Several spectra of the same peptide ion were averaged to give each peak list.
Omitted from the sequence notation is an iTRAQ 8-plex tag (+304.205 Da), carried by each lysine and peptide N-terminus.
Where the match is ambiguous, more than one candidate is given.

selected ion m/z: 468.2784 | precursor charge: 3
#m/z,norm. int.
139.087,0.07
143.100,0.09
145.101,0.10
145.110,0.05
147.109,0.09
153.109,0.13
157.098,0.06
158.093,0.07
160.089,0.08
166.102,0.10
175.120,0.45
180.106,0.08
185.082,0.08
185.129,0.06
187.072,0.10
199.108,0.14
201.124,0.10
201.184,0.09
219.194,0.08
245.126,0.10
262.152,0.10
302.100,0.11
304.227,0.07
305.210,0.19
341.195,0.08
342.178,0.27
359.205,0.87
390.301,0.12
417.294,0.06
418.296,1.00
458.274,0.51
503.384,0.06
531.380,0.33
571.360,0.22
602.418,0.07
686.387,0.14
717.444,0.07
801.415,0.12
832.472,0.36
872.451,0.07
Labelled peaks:
158.09 → y1-17
175.12 → y1
180.11 → y3^2+
185.13 → internal LA
187.07 → internal AD
245.13 → y2-17
262.15 → y2
302.10 → internal ADD
305.21 → cleaved tag
341.20 → y3-18
342.18 → y3-17
359.21 → y3
390.30 → a1
418.30 → b1
458.27 → y4
503.38 → a2
531.38 → b2
571.36 → y5
602.42 → b3
686.39 → y6
717.44 → b4
801.42 → y7
832.47 → b5
872.45 → y8
Interpretation: LLADDIVPSR - 99%
PTMs: only the fixed ones; Molecular formula: C55[13C]7H107N16[15N]O19; Calculated mass: 1401.8134 Da; Cleavages seen: 9 of 9; Species: Escherichia coli; Order taken from the database: none

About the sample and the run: Organism: Escherichia coli. Fragmentation technique: HCD.